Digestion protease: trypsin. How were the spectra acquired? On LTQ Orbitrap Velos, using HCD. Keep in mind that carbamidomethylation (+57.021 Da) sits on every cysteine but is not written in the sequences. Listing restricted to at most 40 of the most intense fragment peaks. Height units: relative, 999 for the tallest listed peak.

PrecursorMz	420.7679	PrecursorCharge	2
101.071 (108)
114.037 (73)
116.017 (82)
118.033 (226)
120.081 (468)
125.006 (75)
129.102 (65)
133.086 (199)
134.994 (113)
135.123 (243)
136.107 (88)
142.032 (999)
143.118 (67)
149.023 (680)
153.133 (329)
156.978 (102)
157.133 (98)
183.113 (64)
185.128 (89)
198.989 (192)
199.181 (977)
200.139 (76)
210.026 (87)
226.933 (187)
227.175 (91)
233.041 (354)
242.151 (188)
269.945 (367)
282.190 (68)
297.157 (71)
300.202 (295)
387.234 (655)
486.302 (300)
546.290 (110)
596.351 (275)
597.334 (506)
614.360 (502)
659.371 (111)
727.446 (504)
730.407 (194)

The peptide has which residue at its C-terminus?
Lysine [K].

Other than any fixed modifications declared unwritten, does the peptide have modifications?
Yes. What should be reported: a heavy SILAC label on K7.

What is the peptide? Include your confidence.
ILQVSFK[+6.0201] (99%)

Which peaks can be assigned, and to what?
101.071 → imm(Q)
120.081 → imm(F)
135.123 → y1-H2O
136.107 → y1-NH3
153.133 → y1
199.181 → a2
227.175 → b2
242.151 → internal LQ
282.190 → y2-H2O
300.202 → y2
387.234 → y3
486.302 → y4
596.351 → y5-H2O
597.334 → y5-NH3
614.360 → y5
727.446 → y6

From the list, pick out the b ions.
b2.